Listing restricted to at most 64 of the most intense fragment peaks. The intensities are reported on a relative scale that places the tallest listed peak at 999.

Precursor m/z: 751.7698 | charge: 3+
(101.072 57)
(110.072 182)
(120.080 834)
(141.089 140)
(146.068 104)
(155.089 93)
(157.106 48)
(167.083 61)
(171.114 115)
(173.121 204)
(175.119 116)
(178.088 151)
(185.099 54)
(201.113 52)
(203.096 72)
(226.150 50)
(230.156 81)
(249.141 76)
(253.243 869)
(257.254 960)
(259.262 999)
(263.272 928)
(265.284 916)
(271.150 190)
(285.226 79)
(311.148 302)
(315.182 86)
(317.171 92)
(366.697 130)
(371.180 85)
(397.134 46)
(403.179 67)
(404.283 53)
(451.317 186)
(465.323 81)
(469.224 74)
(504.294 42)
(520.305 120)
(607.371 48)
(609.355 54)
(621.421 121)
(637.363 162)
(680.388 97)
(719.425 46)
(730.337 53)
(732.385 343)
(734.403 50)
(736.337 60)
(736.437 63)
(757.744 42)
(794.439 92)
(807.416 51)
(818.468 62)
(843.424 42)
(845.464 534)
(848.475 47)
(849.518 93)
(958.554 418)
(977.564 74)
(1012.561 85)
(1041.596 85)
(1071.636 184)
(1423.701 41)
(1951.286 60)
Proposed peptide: (+304.21)-TNPDLLLAVFEDAVK(+304.21)
Match probability: 99%
Mods: a TMTpro tag on the N-terminus and a TMTpro tag on K15
Chemical formula: C91[13C]14H171N19[15N]4O30
Calculated mass: 2252.2913 Da
Mass error: -1.7 ppm
Intensity explained: 25%
Bond coverage: 8 of 14
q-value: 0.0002
Neutral mass: 2252.288 Da
Order taken from the database: T1-N2, P3-D4, A8-V9, F10-D12, A13-V14
Fragment matches:
ion	m/z
y1 +K(+304.21)	451.317
y3 +AV	621.421
y6 +FED	1012.561
b2 +(+304.21)-TN	520.305
b4 +PD	732.385
b5 +L	845.464
b6 +L	958.554
b7 +L	1071.636
y4-NH3	719.425
y5-NH3	848.475
imm(F)	120.080

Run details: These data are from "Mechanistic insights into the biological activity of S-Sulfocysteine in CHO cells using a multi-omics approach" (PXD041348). The sample was prepared from Cricetulus griseus. Sample details: run type: fraction series; strain: CHO-K1 GS; material: cells; extract: tryptic peptides, high pH reversed-phase fraction; fraction: fraction 3. The proteins underwent trypsin digestion. Measurements were performed with timsTOF Pro as the instrument.